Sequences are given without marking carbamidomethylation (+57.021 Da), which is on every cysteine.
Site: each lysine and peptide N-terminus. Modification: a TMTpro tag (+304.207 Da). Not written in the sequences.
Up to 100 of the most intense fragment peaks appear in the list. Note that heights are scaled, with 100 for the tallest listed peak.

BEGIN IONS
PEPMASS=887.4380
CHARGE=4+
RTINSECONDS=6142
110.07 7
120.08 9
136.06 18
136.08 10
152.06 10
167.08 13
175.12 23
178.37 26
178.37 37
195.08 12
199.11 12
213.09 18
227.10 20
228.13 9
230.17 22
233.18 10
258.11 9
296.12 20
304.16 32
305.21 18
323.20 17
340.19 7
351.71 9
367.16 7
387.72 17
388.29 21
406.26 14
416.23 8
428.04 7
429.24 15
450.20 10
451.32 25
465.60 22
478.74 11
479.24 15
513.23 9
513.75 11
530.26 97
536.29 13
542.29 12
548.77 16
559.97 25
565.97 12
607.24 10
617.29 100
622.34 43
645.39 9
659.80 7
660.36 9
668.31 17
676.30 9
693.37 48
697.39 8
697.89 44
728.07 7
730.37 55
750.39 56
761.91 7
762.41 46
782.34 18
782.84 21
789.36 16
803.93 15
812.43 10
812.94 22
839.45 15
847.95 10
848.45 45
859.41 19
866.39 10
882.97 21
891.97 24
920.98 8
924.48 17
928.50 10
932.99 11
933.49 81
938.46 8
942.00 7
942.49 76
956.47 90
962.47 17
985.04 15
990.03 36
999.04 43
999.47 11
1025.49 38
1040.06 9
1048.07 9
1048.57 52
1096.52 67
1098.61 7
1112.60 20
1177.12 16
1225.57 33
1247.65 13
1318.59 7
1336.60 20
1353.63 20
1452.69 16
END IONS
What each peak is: y1 175.12; int. PE-CO 199.11; int. PD 213.09; int. PE 227.10; int. VQ 228.13; int. QE 258.11; y2 304.16; whole tag 305.21; int. PEL 340.19; b1 406.26; y8²⁺ 478.74; y4-NH3 513.23; y4 530.26; y10-H3PO4²⁺ 548.77; y5 617.29; b3 622.34; int. PDK 645.39; b4 693.37; b8²⁺ 697.89; y6 730.37; b5 750.39; b9²⁺ 762.41; b10-H2O²⁺ 803.93; b10²⁺ 812.94; b11-H2O²⁺ 839.45; b11²⁺ 848.45; y7 859.41; b12-H2O²⁺ 882.97; b12²⁺ 891.97; b13-H2O²⁺ 933.49; y8-H2O 938.46; b13²⁺ 942.49; y8 956.47; b7 962.47; b14-H2O²⁺ 990.03; b14²⁺ 999.04; y9-H3PO4 1025.49; b15-NH3²⁺ 1040.06; b15²⁺ 1048.57; y10-H3PO4 1096.52; b16²⁺ 1112.60; b17²⁺ 1177.12; y11-H3PO4 1225.57; y12-H3PO4 1353.63; y13-H3PO4 1452.69
First choice: TSEAGPDKETASTLVQEAS[Phospho]PELSPEER - almost certain, 99%
PTMs: phosphorylation on S19 | Chemical formula: C134[13C]14H243N34[15N]4O59P | Calculated mass: 3545.7271 Da | Precursor mass error: -1.2 ppm | Share of listed intensity explained: 67% | Cleavages seen: 22 of 26 | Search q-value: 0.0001 | Source protein: Cholesin (Chlsn, Q9CXL3) | Taxon: Mus musculus | Precursor neutral mass: 3545.723 Da

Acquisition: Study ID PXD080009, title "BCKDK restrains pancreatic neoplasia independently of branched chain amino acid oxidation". Species of origin: Mus musculus. Sample details: material: pancreas tissue; extract: phosphopeptide enrichment (Fe-NTA). The proteins were cleaved with trypsin. The instrument in this experiment was Orbitrap Fusion Lumos; ions were fragmented by HCD.